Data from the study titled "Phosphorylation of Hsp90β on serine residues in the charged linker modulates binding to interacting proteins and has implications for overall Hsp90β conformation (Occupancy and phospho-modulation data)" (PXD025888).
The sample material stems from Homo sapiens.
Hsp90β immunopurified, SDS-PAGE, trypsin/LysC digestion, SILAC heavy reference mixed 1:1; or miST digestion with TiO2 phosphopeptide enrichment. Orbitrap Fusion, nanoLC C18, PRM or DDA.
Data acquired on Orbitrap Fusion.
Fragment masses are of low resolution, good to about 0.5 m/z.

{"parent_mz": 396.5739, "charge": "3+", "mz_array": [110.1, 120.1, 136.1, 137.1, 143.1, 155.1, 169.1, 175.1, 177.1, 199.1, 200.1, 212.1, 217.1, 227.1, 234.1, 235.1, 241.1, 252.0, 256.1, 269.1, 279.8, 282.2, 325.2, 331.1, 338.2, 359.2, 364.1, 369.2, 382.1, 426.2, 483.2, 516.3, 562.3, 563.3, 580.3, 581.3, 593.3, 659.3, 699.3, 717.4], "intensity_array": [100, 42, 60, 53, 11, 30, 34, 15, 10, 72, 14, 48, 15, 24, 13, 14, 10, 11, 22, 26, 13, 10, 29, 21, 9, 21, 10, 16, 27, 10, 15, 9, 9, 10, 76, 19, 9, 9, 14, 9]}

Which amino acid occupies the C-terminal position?
It is lysine (K).

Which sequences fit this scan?
LLLMHPNLTK(+8.01) (high)

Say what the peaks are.
y_1 = 155.1, y_2 = 256.1, y_3 = 369.2, y_4 = 483.2, y_5 = 580.3, y_6 = 717.4, b_2 = 227.1, y_5-H2O = 562.3, y_5-NH3 = 563.3, y_6-H2O = 699.3, a_2 = 199.1, y_6++ or y_9+++ = 359.2, immonium H = 110.1, y_5 isotope = 581.3